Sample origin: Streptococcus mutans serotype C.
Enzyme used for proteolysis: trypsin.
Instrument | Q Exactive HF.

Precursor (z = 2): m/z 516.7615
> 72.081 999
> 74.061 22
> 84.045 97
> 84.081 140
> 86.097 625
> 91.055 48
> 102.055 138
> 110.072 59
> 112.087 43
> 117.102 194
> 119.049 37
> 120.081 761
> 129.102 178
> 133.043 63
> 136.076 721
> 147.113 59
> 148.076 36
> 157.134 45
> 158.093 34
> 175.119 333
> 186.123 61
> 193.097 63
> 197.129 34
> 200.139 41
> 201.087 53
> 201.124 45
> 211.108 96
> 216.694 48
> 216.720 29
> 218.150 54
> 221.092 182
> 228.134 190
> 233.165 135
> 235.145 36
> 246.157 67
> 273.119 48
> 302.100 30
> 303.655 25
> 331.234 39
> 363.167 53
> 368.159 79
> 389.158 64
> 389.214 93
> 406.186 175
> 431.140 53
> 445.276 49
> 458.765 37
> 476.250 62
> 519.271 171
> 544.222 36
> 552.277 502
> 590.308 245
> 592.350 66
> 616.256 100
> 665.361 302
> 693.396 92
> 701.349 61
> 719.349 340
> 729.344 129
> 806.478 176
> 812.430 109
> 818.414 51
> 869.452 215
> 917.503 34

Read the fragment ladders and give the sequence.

Precursor at m/z 516.7615 and 2+, hence neutral mass 1031.508 Da.

y series (read from the C-terminus; start 19.018, water plus a proton):
y1 175.119: +156.101 = R
y3 389.214: +214.095 = a gap that fits D + V (order open)
y4 552.277: +163.063 = Y
y5 665.361: +113.084 = L/I
y6 812.430: +147.069 = F
y7 869.452: +57.022 = G
From the last y ion to the whole peptide (MH+): 163.06 = Y

The b series goes from the N-terminus, and its starting value is a proton (1.007):
b2 221.092: +220.085 = a gap that fits G + Y (order open)
b3 368.159: +147.067 = F

Result: YGFLY[gap 214.095]R, incomplete where a mass is shown. Each L may be isoleucine.

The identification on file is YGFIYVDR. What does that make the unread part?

The gap of 214.095 is VD, calculated 214.095.
The whole peptide comes to 1031.508 Da, against 1031.508 measured.

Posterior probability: 99%
Assignments: 72.081 immonium V, 86.097 immonium L/I, 112.087 immonium R-NH3, 120.081 immonium F, 136.076 immonium Y, 158.093 y1-NH3, 175.119 y1, 193.097 a2, 221.092 b2, 273.119 y2-NH3, 368.159 b3, 389.214 y3, 552.277 y4, 665.361 y5, 812.430 y6, 869.452 y7
Probably co-isolated: VQLTFNIAK [z=2] - 147.113 y1, 218.150 y2, 228.134 b2, 331.234 y3, 445.276 y4, 693.396 y6, 806.478 y7